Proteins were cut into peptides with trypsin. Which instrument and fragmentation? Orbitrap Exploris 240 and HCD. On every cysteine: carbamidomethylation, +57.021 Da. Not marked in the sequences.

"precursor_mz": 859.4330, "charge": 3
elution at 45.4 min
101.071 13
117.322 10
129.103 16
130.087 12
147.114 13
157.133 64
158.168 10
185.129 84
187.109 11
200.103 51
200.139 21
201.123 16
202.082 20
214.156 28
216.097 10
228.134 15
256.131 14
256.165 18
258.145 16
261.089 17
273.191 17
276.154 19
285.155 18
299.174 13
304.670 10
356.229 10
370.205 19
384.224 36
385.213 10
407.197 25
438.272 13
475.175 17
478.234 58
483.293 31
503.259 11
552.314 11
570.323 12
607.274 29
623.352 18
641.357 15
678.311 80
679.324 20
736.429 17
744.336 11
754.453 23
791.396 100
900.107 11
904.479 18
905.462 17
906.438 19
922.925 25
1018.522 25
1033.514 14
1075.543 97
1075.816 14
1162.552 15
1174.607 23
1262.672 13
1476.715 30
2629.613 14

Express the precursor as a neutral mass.
In daltons, 2575.277, from (m/z − 1.00728) × 3.

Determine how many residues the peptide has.
Length: 26 residues.

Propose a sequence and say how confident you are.
1) AIAQVGTISANSDSSVGNIIAEAMEK (confidence 99%)

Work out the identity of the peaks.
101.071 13 [immonium Q]
117.322 10 [?]
129.103 16 [y(1)-H2O+]
130.087 12 [y(1)-NH3+]
147.114 13 [y(1)+]
157.133 64 [a(2)+]
158.168 10 [?]
185.129 84 [b(2)+]
187.109 11 [internal SV]
200.103 51 [internal AQ]
200.139 21 [internal QV-CO]
201.123 16 [internal IS]
202.082 20 [internal NS]
214.156 28 [?]
216.097 10 [?]
228.134 15 [internal QV]
256.131 14 [?]
256.165 18 [b(3)+]
258.145 16 [y(2)-H2O+]
261.089 17 [internal ME]
273.191 17 [?]
276.154 19 [y(2)+]
285.155 18 [internal QVG]
299.174 13 [?]
304.670 10 [?]
356.229 10 [a(4)+]
370.205 19 [?]
384.224 36 [b(4)+]
385.213 10 [?]
407.197 25 [y(3)+]
438.272 13 [?]
475.175 17 [?]
478.234 58 [y(4)+]
483.293 31 [b(5)+]
503.259 11 [?]
552.314 11 [?]
570.323 12 [?]
607.274 29 [y(5)+]
623.352 18 [b(7)-H2O+]
641.357 15 [b(7)+]
678.311 80 [y(6)+]
679.324 20 [?]
736.429 17 [b(8)-H2O+]
744.336 11 [?]
754.453 23 [b(8)+]
791.396 100 [y(7)+]
900.107 11 [?]
904.479 18 [y(8)+]
905.462 17 [?]
906.438 19 [?]
922.925 25 [?]
1018.522 25 [y(9)+]
1033.514 14 [?]
1075.543 97 [y(10)+]
1075.816 14 [?]
1162.552 15 [?]
1174.607 23 [y(11)+]
1262.672 13 [?]
1476.715 30 [?]
2629.613 14 [?]

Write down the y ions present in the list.
y1, y2, y3, y4, y5, y6, y7, y8, y9, y10 and y11.